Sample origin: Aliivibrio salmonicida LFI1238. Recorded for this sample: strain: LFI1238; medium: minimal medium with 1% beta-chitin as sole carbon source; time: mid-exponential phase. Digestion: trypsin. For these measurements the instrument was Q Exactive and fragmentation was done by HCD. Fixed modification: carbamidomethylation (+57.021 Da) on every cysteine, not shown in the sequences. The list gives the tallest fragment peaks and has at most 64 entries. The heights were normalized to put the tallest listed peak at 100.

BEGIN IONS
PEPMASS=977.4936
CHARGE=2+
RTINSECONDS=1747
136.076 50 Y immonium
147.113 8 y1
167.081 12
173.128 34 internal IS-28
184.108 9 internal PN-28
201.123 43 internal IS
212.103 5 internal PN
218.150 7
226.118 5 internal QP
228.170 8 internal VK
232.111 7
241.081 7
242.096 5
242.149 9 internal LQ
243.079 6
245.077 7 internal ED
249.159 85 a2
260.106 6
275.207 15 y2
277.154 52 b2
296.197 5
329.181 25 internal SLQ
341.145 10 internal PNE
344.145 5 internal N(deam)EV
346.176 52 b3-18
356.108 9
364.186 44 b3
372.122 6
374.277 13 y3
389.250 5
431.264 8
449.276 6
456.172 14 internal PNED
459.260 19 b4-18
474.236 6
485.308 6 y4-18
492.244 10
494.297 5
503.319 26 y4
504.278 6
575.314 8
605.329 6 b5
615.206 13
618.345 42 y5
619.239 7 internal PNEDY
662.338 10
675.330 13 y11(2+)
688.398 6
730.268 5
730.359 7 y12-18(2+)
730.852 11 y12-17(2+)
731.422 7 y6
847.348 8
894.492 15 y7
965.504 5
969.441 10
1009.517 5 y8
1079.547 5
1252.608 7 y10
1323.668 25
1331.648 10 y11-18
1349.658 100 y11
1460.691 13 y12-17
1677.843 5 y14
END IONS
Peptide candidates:
* YISLQPNEDYIN(deam)EVKK (0.99)
Modifications: deamidation on N12; Theoretical neutral mass: 1952.9731 Da; Precursor mass error: -0.2 ppm; Intensity explained: 79%; Backbone bonds with an ion: 12 of 15; Protein: Exported protein, putative phage protein (VSAL_I1922, B6EGM7); Protein positions: 238-253; Neutral mass: 1952.973 Da